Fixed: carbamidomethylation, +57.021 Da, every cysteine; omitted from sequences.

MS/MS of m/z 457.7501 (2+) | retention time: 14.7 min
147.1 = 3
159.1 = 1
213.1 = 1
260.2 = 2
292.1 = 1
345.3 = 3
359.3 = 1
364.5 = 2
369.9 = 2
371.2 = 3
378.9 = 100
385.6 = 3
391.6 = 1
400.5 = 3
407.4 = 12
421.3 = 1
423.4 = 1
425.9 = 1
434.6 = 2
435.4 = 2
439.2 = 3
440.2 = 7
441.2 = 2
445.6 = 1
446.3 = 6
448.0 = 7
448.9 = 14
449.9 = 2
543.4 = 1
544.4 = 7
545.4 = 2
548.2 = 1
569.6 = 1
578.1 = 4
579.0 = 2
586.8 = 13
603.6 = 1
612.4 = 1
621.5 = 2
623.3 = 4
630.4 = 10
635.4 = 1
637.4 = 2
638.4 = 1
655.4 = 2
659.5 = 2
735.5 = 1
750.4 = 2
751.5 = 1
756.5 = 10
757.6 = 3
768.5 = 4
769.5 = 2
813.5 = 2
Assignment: TGPDGQVIK
Certainty: 0.99
Elemental formula: C39H67N11O14
Calculated mass: 913.4869 Da
Share of listed intensity explained: 61%
From protein: Succinate--CoA ligase [ADP-forming] subunit beta (sucC, P80886)
Location: 86-94
Precursor neutral mass: 913.486 Da
Residues the ladder does not order: G5-I8
Peak assignments: y1 +K = 147.1, y5 = 544.4, y6 +D = 659.5, y7 +P = 756.5, y7^2+ = 378.9, y8 +G = 813.5, y8^2+ = 407.4, b4 = 371.2, b8 = 768.5, y7-H2O^2+ = 369.9, precursor-H2O^2+ = 448.9, y5 M+1 = 545.4, y7 M+1 = 757.6, b8 M+1 = 769.5

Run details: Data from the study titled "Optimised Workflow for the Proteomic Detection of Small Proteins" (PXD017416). Source species: Bacillus subtilis subsp. subtilis str. 168. enzyme=trypsin. Tandem mass spectra were obtained by CID. Expect fragment mass errors of up to 0.5 m/z.